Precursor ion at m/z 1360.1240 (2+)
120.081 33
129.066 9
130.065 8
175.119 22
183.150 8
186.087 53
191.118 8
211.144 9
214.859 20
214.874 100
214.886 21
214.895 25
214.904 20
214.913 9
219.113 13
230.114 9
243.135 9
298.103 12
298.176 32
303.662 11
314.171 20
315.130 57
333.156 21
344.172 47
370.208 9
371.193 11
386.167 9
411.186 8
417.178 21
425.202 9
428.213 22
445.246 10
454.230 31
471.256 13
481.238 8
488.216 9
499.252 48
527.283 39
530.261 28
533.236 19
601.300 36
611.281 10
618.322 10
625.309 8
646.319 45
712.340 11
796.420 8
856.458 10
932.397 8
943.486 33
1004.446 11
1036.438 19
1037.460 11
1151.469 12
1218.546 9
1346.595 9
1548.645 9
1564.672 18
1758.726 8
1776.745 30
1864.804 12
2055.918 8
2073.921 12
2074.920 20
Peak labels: 175.119 y1+ +R, 625.309 y4+ +YTW, 712.340 y5+ +S, 1004.446 y7+ +YE, 1218.546 y9+ +VD, 1346.595 y10+ +Q, 1564.672 y11+ +W[+31.9898], 1776.745 y13+ +PD, 932.397 y14++ +S, 2073.921 y16+ +PL, 1037.460 y16++, 186.087 b2+ +GQ, 315.130 b3+ +E, 428.213 b4+ +L, 499.252 b5+ +A, 646.319 b6+ +F, 856.458 b8+ +PL, 943.486 b9+ +S, 344.172 y2-NH3+, 1758.726 y13-H2O+, 2055.918 y16-H2O+, 298.103 b3-NH3+, 411.186 b4-NH3+, 481.238 b5-H2O+, 471.256 a5+, 618.322 a6+, 183.150 int PL-CO, 191.118 int AF-CO, 211.144 int PL, 219.113 int AF, 243.135 int EL, 298.176 int PLS, 314.171 int ELA, 371.193 int QEL, 445.246 int FPLS, 120.081 immonium F, 2074.920 y16+ iso1
Best candidate: GQELAFPLSPDW[+31.9898]QVDYESYTWR - fairly confident
Molecular formula: C125H171N29O40; Mass error: +3.5 ppm; Bond coverage: 14 of 21; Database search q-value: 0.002; Organism: Homo sapiens; Precursor neutral mass: 2718.233 Da; Order not shown by the fragments: G1-Q2, P7-L8, P10-D11, V14-D15, Y16-E17, Y19-W21

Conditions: Recorded for this sample: material: SDS-PAGE gel band of immunoprecipitate; treatment: immunoprecipitation with monoclonal antibody; extract: antibody pull-down, in-gel digest. Protein digestion was performed with trypsin. Acquired with HCD fragmentation.